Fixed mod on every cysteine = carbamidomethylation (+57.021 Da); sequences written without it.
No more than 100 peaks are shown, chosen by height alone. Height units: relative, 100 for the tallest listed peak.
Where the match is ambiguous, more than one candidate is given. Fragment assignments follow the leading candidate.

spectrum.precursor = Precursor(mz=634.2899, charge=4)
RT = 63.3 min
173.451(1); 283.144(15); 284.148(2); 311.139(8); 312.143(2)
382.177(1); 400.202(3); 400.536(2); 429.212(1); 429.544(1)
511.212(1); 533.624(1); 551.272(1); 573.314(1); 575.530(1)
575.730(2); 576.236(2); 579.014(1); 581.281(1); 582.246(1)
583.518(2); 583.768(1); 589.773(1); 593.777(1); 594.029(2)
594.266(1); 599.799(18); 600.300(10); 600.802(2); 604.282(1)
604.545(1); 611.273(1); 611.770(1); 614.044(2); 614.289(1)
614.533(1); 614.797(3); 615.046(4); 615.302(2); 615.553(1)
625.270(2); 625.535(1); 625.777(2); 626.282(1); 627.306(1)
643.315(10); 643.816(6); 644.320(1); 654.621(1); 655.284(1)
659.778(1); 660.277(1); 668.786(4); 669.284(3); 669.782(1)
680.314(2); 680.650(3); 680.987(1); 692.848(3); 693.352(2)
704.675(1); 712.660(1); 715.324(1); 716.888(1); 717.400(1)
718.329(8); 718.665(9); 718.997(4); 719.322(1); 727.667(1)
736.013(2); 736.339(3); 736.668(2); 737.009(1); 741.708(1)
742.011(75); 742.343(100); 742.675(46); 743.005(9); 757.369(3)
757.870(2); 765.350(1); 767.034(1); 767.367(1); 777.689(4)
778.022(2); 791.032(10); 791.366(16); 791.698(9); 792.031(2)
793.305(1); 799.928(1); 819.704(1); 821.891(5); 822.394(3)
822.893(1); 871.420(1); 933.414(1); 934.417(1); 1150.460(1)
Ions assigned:
y(5)	573.314
y(10) 2+	551.272
y(11) 2+ +P	599.799
y(11) 3+	400.202
y(12) 2+ +S	643.315
y(12) 3+	429.212
y(13) 2+ +V	692.848
y(14) 2+ +E	757.369
y(15) 2+ +E	821.891
y(16) 2+ +V	871.420
y(16) 3+	581.281
y(18) 3+ +CH	680.314
y(19) 3+ +N	718.329
y(20) 3+ +A	742.011
y(21) 3+ +F	791.032
b(2) +YF	311.139
b(3) +A	382.177
b(6) +NCH	793.305
b(8) 2+ +VE	511.212
b(9) +E	1150.460
b(9) 2+	575.730
b(10) 2+ +V	625.270
b(11) 2+ +S	668.786
b(17) 3+	654.621
b(11)-H2O 2+	659.778
b(11)-NH3 2+	660.277
a(2)	283.144
a(2) 13C	284.148
b(2) 13C	312.143
y(11) 3+ 13C	400.536
y(12) 3+ 13C	429.544
b(9) 2+ 13C	576.236
y(11) 2+ 13C	600.300
y(11) 2+ 13C2	600.802
b(10) 2+ 13C	625.777
b(10) 2+ 13C2	626.282
y(12) 2+ 13C	643.816
y(12) 2+ 13C2	644.320
b(11) 2+ 13C	669.284
b(11) 2+ 13C2	669.782
y(18) 3+ 13C	680.650
y(18) 3+ 13C2	680.987
y(13) 2+ 13C	693.352
y(19) 3+ 13C	718.665
y(19) 3+ 13C2	718.997
y(20) 3+ 13C	742.343
y(20) 3+ 13C2	742.675
y(20) 3+ 13C3	743.005
y(14) 2+ 13C	757.870
y(21) 3+ 13C	791.366
y(21) 3+ 13C2	791.698
y(21) 3+ 13C3	792.031
y(15) 2+ 13C	822.394
y(15) 2+ 13C2	822.893
Rank 1: YFANCHVEEVSPAARDDQAAQR - very strong
Mods: only the fixed ones
Chemical formula: C106H160N34O37S
Monoisotopic mass: 2533.1404 Da
Mass error: -3.9 ppm

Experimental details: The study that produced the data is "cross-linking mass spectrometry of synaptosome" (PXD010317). The sample analysed here came from Mus musculus. Experimental condition: run type: fraction series; strain: C57BL/6; material: hippocampus; extract: synaptosome fraction; treatment: DSSO cross-linking; fraction: SCX fraction 17. The proteins had been digested by trypsin. Fragmentation was carried out by CID, with LTQ Orbitrap Elite as the instrument.